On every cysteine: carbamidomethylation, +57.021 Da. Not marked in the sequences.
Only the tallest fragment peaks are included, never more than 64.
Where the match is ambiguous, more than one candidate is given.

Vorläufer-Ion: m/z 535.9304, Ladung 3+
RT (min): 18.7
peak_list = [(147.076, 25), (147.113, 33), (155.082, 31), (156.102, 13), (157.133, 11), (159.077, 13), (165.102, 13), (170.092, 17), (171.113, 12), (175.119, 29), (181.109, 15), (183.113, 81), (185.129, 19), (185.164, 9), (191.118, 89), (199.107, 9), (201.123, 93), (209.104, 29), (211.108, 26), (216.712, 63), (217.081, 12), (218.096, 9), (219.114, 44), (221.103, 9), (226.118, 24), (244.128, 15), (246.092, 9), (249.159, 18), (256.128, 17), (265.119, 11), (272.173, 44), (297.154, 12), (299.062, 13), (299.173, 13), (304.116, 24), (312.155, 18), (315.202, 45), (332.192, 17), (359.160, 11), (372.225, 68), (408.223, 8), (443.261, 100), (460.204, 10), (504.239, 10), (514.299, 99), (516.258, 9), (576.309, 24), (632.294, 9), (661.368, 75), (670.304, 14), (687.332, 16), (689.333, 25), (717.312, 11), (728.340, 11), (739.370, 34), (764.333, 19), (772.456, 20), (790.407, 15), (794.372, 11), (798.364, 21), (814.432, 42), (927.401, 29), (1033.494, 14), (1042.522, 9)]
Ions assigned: 147.113 is y1, 201.123 is a2, 211.108 is b2-H2O, 226.118 is internal AGP, 297.154 is internal AAGP, 312.155 is b3-H2O, 315.202 is y3, 372.225 is y4, 443.261 is y5, 460.204 is internal TDKD, 514.299 is y6, 661.368 is y7, 670.304 is b6-H2O, 689.333 is y13++, 790.407 is y8, 798.364 is b7-H2O, 927.401 is b8-H2O, 1033.494 is y10
Candidate: EVTDKDQEFAAGPAK, confident, 99%
Modifications: none
Monoisotopic mass: 1604.7682 Da
Intensity explained: 42%
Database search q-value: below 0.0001
From protein: Protein 4.1 (EPB41L3, E1B7S3)
Taxon: Bos taurus
Residues the ladder does not order: E1-V2, T3-K5, D6-Q7, P13-A14

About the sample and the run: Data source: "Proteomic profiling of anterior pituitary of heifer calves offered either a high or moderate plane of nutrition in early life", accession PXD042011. Sample organism: Bos taurus. Sample details: material: anterior pituitary; time: 21 weeks of age. Proteolysis: trypsin. Tandem mass spectra were obtained on Q Exactive HF by means of HCD fragmentation.